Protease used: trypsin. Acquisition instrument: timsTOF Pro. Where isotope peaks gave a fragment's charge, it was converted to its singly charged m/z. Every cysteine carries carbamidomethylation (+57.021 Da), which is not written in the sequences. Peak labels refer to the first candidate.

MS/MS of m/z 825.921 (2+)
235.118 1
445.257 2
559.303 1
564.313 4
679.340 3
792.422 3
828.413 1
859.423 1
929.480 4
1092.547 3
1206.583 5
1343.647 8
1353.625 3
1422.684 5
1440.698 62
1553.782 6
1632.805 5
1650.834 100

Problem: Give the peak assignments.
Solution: 564.313 [y4] | 679.340 [y5] | 792.422 [y6] | 929.480 [y7] | 1092.547 [y8] | 1206.583 [y9] | 1343.647 [y10] | 1440.698 [y11] | 1553.782 [y12] | 445.257 [b4] | 559.303 [b5] | 859.423 [b7] | 1422.684 [y11-H2O] | 1650.834 [precursor] | 235.118 [internal PH]

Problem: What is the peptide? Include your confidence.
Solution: {"PLPHNYHIDFEIR": "very strong"}

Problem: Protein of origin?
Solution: FAST kinase domain-containing protein 2, mitochondrial (Fastkd2, Q922E6), residues 580 to 592 (shared; other genes: 1).

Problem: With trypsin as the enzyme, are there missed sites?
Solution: No missed sites.